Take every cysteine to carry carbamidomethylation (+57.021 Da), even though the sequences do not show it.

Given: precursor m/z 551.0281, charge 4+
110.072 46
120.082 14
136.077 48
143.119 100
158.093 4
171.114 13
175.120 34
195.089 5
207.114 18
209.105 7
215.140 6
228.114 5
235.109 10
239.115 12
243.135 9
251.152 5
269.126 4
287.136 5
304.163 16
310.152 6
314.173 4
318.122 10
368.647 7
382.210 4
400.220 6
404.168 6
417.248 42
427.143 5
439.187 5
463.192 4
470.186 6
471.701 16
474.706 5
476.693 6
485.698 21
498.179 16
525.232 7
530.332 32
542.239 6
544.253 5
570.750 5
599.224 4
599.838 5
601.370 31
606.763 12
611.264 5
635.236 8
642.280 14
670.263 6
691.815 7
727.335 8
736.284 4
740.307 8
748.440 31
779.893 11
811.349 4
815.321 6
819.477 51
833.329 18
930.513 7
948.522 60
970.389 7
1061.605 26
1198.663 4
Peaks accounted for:
mz,ion
175.12,y1 +R
304.16,y2 +E
417.25,y3 +L
530.33,y4 +L
601.37,y5 +A
748.44,y6 +F
819.48,y7 +A
948.52,y8 +E
1061.61,y9 +L
1198.66,y10 +H
599.84,y10^2
570.75,b10^2
691.82,b12^2 +LE
727.34,b13^2 +A
158.09,y1-17
287.14,y2-17
930.51,y8-18
207.11,internal YA-28
209.11,internal HA
215.14,internal LE-28
235.11,internal YA
239.12,internal TH
243.14,internal LE
251.15,internal HL
310.15,internal ATH
314.17,internal LEA
470.19,internal THAC
110.07,Imm-H
120.08,Imm-F
136.08,Imm-Y
Assignment: LYATHACGEHLEAFALLER - 0.99
Formula: C98H149N27O29S
Calculated mass: 2200.0735 Da
Mass error: +4.4 ppm
Share of listed intensity explained: 61%
Bond coverage: 10 of 18
From protein: Tyrosine 3-monooxygenase (TH, P07101)
Protein positions: 273-291
Protein's organism: Homo sapiens
Measured neutral mass: 2200.083 Da
Stretches of unproven order: L1-E9

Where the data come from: Sample species: Homo sapiens. Method used for fragmentation: HCD.